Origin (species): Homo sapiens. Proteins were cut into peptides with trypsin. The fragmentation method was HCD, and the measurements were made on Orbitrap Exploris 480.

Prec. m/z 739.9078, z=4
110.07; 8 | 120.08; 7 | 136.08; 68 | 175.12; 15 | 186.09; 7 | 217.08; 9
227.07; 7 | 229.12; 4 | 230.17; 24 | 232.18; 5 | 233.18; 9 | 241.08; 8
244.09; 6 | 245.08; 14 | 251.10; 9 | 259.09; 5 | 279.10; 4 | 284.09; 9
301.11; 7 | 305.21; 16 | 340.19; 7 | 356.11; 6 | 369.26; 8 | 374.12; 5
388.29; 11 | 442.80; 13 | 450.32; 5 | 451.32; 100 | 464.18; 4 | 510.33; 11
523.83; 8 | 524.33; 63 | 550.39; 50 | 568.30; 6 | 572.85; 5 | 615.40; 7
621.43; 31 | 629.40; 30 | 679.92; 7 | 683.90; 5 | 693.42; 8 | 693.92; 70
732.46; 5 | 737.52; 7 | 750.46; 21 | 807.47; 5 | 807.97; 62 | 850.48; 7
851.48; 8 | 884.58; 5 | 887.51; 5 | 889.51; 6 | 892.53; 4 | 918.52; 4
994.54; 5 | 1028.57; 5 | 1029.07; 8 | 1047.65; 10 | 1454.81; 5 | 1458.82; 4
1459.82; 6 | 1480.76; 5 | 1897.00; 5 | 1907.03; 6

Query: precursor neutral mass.
Neutral mass: 2955.602 Da; formula: (m/z − 1.00728) × 4.

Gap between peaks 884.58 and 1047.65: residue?
The gap equals 163.07 and corresponds to tyrosine (Y), which has a residue mass of 163.06.

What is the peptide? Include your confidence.
- [TMTpro]-K[TMTpro]FYPLEIDYGQDEEAVK[TMTpro] [confident]

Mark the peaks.
120.08 is immonium F; 136.08 is immonium Y; 186.09 is int. GQ; 217.08 is int. DE-28; 227.07 is int. DE-18; 229.12 is int. ID; 241.08 is int. EE-18; 244.09 is int. QD; 245.08 is int. DE; 251.10 is int. DY-28; 259.09 is int. EE; 279.10 is int. DY; 301.11 is int. GQD; 305.21 is intact tag; 340.19 is int. PLE; 356.11 is int. DEE-18; 369.26 is b1^2+; 374.12 is int. DEE; 442.80 is b2^2+; 451.32 is y1; 464.18 is int. DYGQ; 524.33 is b3^2+; 550.39 is y2; 568.30 is int. PLEID; 572.85 is b4^2+; 621.43 is y3; 629.40 is b5^2+; 693.92 is b6^2+; 732.46 is y4-18; 737.52 is b1; 750.46 is y4; 807.97 is b8^2+; 884.58 is b2; 889.51 is b9^2+; 994.54 is y6; 1047.65 is b3

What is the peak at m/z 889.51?
It is b9^2+ at m/z 889.51: the first 9 residues (KFYPLEIDY), charge 2+.

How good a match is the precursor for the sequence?
Calc. m/z 739.9086, error -1.0 ppm.

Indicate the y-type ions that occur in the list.
y1, y2, y3, y4 and y6.

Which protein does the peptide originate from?
Poly [ADP-ribose] polymerase 1 (PARP1, P09874), residues 637 to 653.